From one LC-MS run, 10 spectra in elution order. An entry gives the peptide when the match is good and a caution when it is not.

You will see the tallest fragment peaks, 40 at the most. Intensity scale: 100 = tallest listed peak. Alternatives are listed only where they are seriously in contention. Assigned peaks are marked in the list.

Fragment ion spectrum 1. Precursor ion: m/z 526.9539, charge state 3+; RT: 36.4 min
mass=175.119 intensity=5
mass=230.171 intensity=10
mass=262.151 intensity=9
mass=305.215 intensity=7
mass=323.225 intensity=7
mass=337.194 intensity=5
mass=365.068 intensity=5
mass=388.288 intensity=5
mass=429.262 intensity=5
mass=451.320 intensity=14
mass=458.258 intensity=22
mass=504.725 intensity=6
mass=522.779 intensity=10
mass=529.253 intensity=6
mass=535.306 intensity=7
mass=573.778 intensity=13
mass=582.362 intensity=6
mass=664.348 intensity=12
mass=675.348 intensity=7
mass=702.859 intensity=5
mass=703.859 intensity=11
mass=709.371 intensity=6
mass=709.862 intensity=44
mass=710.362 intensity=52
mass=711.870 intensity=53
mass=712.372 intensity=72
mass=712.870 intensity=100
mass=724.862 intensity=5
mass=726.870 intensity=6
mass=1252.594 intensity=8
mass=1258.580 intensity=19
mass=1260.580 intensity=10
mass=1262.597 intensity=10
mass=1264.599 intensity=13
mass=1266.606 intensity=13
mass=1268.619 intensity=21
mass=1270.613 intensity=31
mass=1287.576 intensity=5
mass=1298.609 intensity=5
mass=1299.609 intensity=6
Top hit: no peptide assigned

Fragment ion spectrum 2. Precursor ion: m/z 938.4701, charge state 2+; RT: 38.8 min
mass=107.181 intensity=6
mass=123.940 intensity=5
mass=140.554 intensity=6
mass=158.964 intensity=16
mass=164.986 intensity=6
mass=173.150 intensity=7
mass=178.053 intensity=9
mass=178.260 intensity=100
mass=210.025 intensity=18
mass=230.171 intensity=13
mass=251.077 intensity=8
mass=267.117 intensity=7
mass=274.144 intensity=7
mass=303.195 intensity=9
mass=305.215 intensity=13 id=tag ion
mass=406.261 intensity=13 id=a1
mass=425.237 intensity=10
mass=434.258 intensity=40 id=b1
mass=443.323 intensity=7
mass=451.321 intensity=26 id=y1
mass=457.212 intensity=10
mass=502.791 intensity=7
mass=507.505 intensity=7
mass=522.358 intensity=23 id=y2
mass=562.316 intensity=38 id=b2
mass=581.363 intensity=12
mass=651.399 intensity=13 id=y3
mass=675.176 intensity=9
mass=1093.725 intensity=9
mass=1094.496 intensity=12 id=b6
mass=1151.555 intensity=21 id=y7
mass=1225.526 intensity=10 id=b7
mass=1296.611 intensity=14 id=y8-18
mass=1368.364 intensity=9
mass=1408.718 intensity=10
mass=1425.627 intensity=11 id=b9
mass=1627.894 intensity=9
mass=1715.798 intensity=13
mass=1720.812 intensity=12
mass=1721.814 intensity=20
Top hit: [TMTpro]-EQYE[Dehydrated]EEMEAK[TMTpro]
ID confidence: 30%
Alternative assignments: [TMTpro]-EQYEE[Dehydrated]EMEAK[TMTpro] (prob. 30%); [TMTpro]-EQYEEE[Dehydrated]MEAK[TMTpro] (prob. 30%)
Too few site-determining ions to place the modification firmly.

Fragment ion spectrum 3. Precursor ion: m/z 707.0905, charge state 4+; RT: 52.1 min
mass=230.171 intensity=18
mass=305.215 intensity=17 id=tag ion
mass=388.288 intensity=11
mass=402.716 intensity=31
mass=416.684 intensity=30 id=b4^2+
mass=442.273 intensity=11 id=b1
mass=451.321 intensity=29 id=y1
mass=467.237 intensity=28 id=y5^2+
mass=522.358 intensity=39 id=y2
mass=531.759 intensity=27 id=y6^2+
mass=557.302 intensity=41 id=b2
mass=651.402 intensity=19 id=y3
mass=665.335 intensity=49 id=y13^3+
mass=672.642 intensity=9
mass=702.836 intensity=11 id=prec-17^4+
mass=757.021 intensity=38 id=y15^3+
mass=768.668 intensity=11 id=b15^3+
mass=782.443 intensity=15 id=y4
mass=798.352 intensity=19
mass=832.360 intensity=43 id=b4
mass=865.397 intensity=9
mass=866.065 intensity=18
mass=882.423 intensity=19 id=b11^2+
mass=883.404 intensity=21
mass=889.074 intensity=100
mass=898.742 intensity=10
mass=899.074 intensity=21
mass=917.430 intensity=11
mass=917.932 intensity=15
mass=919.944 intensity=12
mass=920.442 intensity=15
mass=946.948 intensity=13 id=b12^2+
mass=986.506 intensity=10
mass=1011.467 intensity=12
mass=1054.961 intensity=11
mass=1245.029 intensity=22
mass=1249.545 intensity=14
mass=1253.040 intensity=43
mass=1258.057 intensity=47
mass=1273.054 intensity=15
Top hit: [TMTpro]-HDC[Carbamidomethyl]DLLREQYEEEMEAK[TMTpro], carrying a sodium ion in place of a proton (+21.982 Da) at an undetermined site
ID confidence: 90%

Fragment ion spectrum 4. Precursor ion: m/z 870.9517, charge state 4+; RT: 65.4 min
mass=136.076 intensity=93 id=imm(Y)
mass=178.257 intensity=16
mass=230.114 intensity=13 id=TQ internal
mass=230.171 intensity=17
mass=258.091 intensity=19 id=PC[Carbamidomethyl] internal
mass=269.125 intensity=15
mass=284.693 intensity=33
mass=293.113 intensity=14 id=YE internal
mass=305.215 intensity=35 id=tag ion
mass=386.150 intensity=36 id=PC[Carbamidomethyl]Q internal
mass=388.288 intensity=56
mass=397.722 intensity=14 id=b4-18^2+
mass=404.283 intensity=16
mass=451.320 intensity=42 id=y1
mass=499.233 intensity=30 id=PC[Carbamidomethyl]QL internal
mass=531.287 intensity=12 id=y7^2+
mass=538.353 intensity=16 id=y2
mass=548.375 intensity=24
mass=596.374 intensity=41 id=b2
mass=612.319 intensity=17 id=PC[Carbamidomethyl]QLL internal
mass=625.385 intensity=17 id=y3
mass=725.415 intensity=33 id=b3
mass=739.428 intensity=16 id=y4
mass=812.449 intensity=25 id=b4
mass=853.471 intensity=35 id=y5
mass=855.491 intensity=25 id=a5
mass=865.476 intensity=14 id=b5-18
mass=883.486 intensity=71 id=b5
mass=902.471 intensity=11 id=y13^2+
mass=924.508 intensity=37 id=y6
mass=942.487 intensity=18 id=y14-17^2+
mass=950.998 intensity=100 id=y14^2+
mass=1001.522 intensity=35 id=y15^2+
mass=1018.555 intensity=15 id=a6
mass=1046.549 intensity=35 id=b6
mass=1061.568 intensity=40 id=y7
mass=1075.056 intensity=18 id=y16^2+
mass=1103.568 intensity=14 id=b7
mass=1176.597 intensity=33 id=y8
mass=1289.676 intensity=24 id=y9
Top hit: K[TMTpro]YESAYGTQFTPC[Carbamidomethyl]QLLLDHANNSSK[TMTpro]
ID confidence: 99%
Molecular formula: C141[13C]14H240N36[15N]4O48S; Mass error: +3.9 ppm; Matched intensity: 85%

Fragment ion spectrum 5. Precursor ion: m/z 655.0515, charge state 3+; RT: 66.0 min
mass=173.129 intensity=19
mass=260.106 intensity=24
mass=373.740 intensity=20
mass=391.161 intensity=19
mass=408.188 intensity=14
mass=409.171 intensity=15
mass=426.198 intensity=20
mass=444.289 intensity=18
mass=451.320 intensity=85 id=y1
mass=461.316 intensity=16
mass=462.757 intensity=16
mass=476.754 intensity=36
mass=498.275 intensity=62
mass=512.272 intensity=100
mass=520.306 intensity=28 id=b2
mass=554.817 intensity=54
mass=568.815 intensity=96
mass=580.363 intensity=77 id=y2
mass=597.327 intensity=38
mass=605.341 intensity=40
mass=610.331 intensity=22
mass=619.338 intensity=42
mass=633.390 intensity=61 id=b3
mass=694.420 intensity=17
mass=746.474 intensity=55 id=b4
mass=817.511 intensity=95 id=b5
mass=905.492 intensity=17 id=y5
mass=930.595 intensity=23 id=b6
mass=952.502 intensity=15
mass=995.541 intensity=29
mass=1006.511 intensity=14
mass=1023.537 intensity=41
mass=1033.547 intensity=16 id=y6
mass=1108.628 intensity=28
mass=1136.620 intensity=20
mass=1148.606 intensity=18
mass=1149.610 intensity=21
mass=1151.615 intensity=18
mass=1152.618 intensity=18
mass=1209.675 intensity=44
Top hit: [TMTpro]-QSILAIQN[Ammonia-loss]EVEK[TMTpro]
ID confidence: 60%
Alternative assignments: [TMTpro]-QSILAIQ[Ammonia-loss]NEVEK[TMTpro] (prob. 10%)
Too few site-determining ions to place the modification firmly.

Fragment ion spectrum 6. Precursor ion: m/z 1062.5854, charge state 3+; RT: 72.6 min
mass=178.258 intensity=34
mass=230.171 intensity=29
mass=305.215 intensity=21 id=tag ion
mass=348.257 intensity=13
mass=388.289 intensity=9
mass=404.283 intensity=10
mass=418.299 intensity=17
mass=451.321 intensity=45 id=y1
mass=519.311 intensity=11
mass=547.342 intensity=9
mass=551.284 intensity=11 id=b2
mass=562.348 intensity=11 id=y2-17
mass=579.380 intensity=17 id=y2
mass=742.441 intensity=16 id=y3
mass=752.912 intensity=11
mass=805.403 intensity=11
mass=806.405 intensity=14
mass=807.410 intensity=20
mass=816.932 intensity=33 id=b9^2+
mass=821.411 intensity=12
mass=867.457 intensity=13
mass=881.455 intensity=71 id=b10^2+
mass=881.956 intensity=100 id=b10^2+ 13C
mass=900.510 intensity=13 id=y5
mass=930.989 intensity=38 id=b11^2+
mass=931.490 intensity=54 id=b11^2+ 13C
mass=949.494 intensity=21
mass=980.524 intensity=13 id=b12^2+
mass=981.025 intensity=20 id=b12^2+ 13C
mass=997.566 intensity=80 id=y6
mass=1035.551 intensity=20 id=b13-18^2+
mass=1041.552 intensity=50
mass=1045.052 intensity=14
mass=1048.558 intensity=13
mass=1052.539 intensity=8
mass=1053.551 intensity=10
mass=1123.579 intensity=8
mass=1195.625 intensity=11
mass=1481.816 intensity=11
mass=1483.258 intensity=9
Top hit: [TMTpro]-MDK[TMTpro]NASTFEEVVQVPSAYQK[TMTpro] at M+2
ID confidence: 95%
Molecular formula: C123[13C]21H230N28[15N]6O43S; Matched intensity: 60%

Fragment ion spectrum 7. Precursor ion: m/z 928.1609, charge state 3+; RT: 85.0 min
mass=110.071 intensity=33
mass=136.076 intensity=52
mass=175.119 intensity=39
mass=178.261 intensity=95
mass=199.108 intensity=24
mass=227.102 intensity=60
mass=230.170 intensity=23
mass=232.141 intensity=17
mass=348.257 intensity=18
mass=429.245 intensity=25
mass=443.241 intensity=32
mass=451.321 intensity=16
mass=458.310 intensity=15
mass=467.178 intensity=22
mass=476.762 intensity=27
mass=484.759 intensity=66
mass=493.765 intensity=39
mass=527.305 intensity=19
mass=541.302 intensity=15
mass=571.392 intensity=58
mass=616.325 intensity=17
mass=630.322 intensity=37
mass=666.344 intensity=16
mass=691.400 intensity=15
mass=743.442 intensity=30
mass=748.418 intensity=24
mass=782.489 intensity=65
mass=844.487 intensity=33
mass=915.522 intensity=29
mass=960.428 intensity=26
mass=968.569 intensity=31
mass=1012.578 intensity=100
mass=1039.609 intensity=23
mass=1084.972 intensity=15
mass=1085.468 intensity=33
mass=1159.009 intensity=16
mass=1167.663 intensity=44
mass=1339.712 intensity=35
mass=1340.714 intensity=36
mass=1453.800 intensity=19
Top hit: no confident match

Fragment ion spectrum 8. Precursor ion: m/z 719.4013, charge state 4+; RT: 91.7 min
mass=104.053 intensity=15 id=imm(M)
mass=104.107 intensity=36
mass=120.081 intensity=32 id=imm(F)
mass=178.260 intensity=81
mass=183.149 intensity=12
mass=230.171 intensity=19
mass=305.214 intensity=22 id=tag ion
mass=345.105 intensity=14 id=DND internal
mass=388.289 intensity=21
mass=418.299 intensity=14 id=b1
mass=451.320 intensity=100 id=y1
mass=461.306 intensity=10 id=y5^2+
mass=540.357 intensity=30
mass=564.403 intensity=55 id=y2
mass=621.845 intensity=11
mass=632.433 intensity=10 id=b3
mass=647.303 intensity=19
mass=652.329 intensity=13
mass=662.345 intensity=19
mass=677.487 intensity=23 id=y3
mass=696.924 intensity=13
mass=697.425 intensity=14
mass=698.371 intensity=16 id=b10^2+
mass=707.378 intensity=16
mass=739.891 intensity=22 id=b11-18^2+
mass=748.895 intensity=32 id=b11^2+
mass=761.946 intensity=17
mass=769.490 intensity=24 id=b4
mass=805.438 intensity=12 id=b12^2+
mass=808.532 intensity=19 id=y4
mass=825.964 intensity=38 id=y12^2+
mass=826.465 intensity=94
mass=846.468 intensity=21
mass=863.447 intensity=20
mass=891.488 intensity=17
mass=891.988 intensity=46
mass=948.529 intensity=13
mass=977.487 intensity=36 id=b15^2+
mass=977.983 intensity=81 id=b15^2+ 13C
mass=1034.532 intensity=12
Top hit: [TMTpro]-IITHPN[Ammonia-loss]FNGNTLDNDIMLIK[TMTpro]
ID confidence: 25%
Alternative assignments: [TMTpro]-IITHPNFN[Ammonia-loss]GNTLDNDIMLIK[TMTpro] (prob. 25%); [TMTpro]-IITHPNFNGN[Ammonia-loss]TLDNDIMLIK[TMTpro] (prob. 25%)
Too few site-determining ions to place the modification firmly.

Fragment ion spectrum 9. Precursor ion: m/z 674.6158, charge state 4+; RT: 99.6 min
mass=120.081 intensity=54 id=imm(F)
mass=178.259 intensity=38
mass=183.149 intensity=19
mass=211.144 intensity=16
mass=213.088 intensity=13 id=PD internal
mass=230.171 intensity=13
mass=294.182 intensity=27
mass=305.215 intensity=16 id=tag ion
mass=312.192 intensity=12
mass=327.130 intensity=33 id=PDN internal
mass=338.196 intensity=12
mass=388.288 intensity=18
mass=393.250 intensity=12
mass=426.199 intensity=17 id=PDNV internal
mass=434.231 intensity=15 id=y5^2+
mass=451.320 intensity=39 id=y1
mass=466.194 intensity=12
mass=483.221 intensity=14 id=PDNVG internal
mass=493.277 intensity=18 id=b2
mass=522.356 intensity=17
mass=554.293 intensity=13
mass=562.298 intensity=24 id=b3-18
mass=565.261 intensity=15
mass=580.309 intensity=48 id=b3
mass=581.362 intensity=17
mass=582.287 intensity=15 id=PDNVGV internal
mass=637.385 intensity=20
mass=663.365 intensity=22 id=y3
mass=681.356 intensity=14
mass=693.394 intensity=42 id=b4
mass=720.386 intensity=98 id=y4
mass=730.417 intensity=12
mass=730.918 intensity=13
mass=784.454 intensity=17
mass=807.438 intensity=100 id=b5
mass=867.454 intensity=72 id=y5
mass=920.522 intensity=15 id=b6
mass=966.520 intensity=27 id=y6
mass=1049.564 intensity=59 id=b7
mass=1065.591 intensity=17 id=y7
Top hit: [TMTpro]-GMSLNLEPDNVGVVVFGN[Ammonia-loss]DK[TMTpro]
ID confidence: 70%

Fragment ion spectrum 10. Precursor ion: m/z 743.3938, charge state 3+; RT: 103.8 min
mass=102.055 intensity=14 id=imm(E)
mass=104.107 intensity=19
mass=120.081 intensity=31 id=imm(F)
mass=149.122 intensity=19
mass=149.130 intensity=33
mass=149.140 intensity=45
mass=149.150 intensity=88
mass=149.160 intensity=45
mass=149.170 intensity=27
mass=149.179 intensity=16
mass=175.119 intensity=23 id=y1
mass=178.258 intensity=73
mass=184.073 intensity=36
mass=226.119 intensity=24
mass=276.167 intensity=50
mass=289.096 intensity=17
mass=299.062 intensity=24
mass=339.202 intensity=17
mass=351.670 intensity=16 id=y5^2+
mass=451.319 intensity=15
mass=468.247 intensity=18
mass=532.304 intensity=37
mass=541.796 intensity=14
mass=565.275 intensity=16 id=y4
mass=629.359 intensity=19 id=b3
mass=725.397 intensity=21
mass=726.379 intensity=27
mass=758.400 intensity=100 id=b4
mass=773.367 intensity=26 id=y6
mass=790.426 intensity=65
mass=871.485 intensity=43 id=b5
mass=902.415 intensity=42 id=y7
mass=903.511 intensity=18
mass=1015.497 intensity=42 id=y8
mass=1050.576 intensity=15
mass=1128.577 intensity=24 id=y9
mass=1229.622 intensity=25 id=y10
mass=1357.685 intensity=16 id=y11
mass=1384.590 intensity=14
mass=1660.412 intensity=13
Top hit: [TMTpro]-D[Dehydrated]LNELQTLIEAHFENR
ID confidence: 85%
Molecular formula: C92[13C]7H155N25[15N]2O31; Mass error: +1.7 ppm; Matched intensity: 36%

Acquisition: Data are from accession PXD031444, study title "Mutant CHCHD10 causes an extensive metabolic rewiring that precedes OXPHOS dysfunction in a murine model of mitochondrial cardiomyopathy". Species of origin: Mus musculus. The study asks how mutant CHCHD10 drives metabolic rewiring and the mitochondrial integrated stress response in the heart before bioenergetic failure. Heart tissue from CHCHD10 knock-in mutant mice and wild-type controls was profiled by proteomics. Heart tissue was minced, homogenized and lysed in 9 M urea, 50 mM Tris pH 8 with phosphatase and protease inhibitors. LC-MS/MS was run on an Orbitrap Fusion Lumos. The sample: material: heart. enzyme=trypsin. The instrument in this experiment was Orbitrap Fusion Lumos; ions were fragmented by HCD.